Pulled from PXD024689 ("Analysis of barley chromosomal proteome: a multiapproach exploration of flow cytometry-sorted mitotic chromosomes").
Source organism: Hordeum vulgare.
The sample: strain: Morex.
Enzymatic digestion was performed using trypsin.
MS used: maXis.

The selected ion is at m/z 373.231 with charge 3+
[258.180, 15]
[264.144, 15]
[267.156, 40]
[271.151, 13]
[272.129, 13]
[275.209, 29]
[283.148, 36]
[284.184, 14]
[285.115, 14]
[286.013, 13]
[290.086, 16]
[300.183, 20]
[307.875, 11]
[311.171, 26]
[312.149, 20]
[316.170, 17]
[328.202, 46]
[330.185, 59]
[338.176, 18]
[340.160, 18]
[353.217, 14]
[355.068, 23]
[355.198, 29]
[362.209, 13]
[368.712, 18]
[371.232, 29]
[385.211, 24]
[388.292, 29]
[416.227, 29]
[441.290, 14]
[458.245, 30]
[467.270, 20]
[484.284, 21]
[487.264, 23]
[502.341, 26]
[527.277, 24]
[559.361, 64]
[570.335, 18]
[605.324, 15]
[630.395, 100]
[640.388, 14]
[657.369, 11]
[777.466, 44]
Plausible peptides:
  LNLFAGNLKK | 99%
Molecular formula: C52H88N14O13 | Share of listed intensity explained: 28% | Backbone bonds with an ion: 6 of 9 | Observed mass: 1116.671 Da | Order taken from the database: L1-L3
Fragment annotation: y2-NH3 (258.180) | y2 (275.209) | y3 (388.292) | y4 (502.341) | y5 (559.361) | y6 (630.395) | y7 (777.466)